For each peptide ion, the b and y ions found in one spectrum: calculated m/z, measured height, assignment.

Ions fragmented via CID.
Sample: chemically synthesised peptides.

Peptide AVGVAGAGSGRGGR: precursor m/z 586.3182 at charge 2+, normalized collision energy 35
- 171.113:78 b2
- 175.119:104 y1
- 228.134:402 b3
- 232.140:26 y2
- 289.162:221 y3
- 323.673:52 y7++
- 327.203:182 b4
- 359.191:182 y8++
- 387.702:337 y9++
- 398.240:182 b5
- 423.220:337 y10++
- 442.241:234 b11++
- 445.263:91 y4
- 455.261:169 b6
- 470.752:130 b12++
- 472.755:234 y11++
- 499.262:246 b13++
- 501.265:999 y12++
- 502.284:104 y5
- 526.298:195 b7
- 550.800:337 y13++
- 646.338:350 y7
- 670.352:91 b9
- 717.375:117 y8
- 727.373:26 b10
- 774.397:597 y9
- 845.434:506 y10
- 883.474:260 b11
- 940.496:65 b12
- 944.502:26 y11
- 997.517:558 b13
- 1001.523:91 y12

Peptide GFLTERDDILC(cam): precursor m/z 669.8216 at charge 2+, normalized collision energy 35
- 205.097:20 b2
- 292.133:320 y2
- 318.181:30 b3
- 405.217:30 y3
- 410.203:10 b7++
- 419.229:40 b4
- 467.717:10 b8++
- 511.235:30 y8++
- 520.244:30 y4
- 524.259:30 b9++
- 548.271:20 b5
- 567.777:130 y9++
- 580.801:140 b10++
- 635.271:60 y5
- 641.311:350 y10++
- 704.373:60 b6
- 791.372:60 y6
- 819.400:30 b7
- 920.414:80 y7
- 934.427:90 b8
- 1021.462:180 y8
- 1047.510:839 b9
- 1134.546:20 y9
- 1160.595:999 b10

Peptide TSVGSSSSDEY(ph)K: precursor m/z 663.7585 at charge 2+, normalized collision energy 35
- 288.155:20 b3
- 345.177:50 b4
- 390.142:160 y2
- 432.209:30 b5
- 448.158:10 y7++
- 491.674:30 y8++
- 519.241:90 b6
- 520.184:30 y9++
- 569.719:999 y10++
- 606.273:30 b7
- 613.235:80 y11++
- 634.212:80 y4
- 721.244:180 y5
- 808.276:330 y6
- 895.308:330 y7
- 937.375:70 b10
- 982.340:300 y8
- 1039.362:879 y9
- 1138.430:170 y10
- 1180.404:20 b11

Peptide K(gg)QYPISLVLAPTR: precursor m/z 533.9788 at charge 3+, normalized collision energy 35
- 175.119:20 y1
- 187.113:10 y3++
- 279.174:20 y5++
- 316.164:20 b4++
- 328.708:60 y6++
- 371.204:20 b2
- 372.706:20 b5++
- 373.219:579 y3
- 385.250:30 y7++
- 416.222:20 b6++
- 428.766:40 y8++
- 444.257:699 y4
- 472.764:310 b7++
- 485.308:20 y9++
- 522.298:959 b8++
- 557.341:919 y5
- 578.840:679 b9++
- 614.358:999 b10++
- 656.409:120 y6
- 713.409:10 b12++
- 744.404:60 b5
- 831.436:20 b6
- 856.525:20 y8
- 944.520:70 b7
- 969.609:20 y9
- 1043.588:30 b8

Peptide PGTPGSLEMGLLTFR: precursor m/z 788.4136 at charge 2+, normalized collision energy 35
- 256.129:81 b3
- 322.187:46 y2
- 423.235:163 y3
- 497.235:12 b6
- 536.319:174 y4
- 610.320:23 b7
- 649.403:70 y5
- 660.853:999 y12++
- 706.425:314 y6
- 711.376:186 y13++
- 739.362:46 b8
- 837.465:337 y7
- 870.403:46 b9
- 966.508:372 y8
- 1040.508:35 b11
- 1079.592:163 y9
- 1153.592:46 b12
- 1166.624:197 y10
- 1223.645:128 y11
- 1254.640:12 b13
- 1320.698:523 y12
- 1421.746:12 y13
- 1478.767:12 y14

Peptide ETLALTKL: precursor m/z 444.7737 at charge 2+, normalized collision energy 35
- 132.102:80 y1
- 231.098:619 b2
- 260.197:120 y2
- 329.729:60 y6++
- 344.182:250 b3
- 361.245:260 y3
- 379.226:689 b7++
- 380.252:20 y7++
- 415.219:180 b4
- 474.329:280 y4
- 528.303:160 b5
- 545.366:420 y5
- 629.350:230 b6
- 658.450:999 y6
- 757.445:430 b7